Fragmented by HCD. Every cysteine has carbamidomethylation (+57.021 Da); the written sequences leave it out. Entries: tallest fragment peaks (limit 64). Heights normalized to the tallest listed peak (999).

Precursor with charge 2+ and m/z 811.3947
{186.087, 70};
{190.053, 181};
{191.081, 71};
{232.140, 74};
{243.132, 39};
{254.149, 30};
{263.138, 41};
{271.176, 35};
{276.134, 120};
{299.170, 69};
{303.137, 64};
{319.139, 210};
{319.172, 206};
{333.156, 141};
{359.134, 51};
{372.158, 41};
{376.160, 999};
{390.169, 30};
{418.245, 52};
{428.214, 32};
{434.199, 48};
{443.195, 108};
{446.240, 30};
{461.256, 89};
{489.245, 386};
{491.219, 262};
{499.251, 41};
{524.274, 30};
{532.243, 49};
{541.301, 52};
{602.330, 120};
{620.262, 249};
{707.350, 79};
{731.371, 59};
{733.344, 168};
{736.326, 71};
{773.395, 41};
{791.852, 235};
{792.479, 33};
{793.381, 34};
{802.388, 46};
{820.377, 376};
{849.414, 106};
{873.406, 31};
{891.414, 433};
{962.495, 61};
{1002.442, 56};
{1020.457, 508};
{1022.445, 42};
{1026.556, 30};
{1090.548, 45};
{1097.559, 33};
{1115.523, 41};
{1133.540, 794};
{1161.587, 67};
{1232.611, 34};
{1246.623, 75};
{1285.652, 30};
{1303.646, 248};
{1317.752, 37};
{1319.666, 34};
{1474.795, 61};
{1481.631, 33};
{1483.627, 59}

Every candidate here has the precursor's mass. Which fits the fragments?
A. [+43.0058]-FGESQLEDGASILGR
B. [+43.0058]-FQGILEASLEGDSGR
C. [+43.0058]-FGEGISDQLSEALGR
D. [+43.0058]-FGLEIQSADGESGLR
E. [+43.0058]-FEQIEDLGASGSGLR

Answer: B
b and y ions with a match: 2 for A, 18 for B, 2 for C, 4 for D and 1 for E.

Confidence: 99%
Peak annotations: 376.160 [b3], 1133.540 [y11], 1020.457 [y10], 891.414 [y9], 489.245 [b4], 820.377 [y8], 491.219 [y5], 620.262 [y6], 1303.646 [y13], 319.139 [b2], 319.172 [y3], 733.344 [y7], 602.330 [b5], 707.350 [y14-H2O++], 1246.623 [y12], 232.140 [y2], 191.081 [b1], 186.087 [int(QG)], 299.170 [int(QGI)], 731.371 [b6], 1002.442 [y10-H2O], 359.134 [b3-NH3], 434.199 [y4], 802.388 [p-H2O++], 1115.523 [y11-H2O], 243.132 [int(LE)], 873.406 [y9-H2O]